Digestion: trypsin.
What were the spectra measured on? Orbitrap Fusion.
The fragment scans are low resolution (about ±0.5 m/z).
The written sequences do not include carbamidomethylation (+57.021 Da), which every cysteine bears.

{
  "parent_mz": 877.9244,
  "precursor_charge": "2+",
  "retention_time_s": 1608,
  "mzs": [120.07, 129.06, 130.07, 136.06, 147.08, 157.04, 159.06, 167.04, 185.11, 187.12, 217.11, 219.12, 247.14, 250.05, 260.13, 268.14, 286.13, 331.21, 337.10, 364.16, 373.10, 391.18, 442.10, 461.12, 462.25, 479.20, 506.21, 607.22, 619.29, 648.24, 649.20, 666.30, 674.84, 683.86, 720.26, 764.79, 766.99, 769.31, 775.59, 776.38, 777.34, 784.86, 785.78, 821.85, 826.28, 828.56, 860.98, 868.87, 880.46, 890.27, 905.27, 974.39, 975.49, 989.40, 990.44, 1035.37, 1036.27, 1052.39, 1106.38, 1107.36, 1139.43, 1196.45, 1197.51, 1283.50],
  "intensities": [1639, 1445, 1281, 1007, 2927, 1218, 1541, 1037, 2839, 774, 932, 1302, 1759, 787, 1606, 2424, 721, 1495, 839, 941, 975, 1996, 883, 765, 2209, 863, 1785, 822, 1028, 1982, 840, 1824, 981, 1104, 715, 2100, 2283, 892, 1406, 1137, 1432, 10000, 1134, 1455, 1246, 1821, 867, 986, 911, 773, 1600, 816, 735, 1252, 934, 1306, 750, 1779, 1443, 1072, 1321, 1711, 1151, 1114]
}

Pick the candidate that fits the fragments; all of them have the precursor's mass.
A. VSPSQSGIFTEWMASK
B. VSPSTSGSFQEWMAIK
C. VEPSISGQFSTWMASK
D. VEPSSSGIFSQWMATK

The peptide is VSPSTSGSFQEWMAIK (B). b and y ions matched to peaks: 4 for A, 15 for B, 3 for C and 3 for D.

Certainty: confident
Fragment assignments: [(147.08, "y1 +K"), (260.13, "y2 +I"), (331.21, "y3 +A"), (462.25, "y4 +M"), (648.24, "y5 +W"), (777.34, "y6 +E"), (905.27, "y7 +Q"), (1052.39, "y8 +F"), (1139.43, "y9 +S"), (1196.45, "y10 +G"), (1283.50, "y11 +S"), (784.86, "y14^2+ +PST"), (828.56, "y15^2+ +S"), (187.12, "b2 +VS"), (129.06, "y1-H2O"), (868.87, "precursor-H2O^2+"), (120.07, "F immonium"), (649.20, "y5 iso1"), (1197.51, "y10 iso1")]